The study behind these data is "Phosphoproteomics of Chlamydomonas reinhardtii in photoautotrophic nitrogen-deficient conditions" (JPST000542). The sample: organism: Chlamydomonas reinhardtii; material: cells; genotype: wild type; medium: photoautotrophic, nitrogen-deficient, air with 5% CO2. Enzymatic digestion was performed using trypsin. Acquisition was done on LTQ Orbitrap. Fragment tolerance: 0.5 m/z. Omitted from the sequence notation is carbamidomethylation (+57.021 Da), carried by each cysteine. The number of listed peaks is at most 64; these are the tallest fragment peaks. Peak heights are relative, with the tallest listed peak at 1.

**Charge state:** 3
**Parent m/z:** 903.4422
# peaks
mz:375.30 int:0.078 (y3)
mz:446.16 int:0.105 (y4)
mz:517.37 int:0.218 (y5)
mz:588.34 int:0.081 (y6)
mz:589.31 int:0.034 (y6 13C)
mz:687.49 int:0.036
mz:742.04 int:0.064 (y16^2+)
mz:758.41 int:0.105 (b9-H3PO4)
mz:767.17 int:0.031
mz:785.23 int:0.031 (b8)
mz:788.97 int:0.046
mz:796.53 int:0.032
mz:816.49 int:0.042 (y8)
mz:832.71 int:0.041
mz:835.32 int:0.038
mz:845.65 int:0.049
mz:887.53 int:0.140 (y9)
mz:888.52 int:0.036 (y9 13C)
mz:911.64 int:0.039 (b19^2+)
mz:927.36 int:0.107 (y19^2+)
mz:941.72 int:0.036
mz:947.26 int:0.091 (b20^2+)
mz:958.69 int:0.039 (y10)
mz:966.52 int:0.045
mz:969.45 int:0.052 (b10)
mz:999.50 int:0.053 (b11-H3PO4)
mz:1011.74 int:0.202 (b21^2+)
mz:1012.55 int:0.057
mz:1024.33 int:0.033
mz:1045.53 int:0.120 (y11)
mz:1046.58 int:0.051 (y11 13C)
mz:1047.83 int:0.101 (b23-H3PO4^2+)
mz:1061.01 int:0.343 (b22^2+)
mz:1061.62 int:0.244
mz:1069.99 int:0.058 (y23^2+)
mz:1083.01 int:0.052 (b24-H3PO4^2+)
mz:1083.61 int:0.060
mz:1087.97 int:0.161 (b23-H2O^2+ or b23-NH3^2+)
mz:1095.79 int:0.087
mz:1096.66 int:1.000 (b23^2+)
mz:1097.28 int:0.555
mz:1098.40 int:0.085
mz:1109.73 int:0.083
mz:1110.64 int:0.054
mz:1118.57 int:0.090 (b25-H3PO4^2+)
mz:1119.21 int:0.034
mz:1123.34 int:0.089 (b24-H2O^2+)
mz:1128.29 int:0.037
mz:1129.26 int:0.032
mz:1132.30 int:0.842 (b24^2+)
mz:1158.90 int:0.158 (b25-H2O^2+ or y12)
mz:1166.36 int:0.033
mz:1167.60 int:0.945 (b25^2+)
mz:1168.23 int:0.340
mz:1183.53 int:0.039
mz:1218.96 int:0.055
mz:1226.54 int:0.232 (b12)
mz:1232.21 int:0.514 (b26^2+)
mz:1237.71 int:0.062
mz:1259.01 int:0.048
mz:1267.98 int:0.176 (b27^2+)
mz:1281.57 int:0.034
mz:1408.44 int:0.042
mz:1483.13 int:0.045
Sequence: SLTTS[+79.9663]GSAALQEPGAVLSAAEVAAAEAR 25% or S[+79.9663]LTTSGSAALQEPGAVLSAAEVAAAEAR 25% or SLT[+79.9663]TSGSAALQEPGAVLSAAEVAAAEAR 20% or SLTT[+79.9663]SGSAALQEPGAVLSAAEVAAAEAR 15%
The doubt is over which residue is modified.
Precursor neutral mass: 2707.305 Da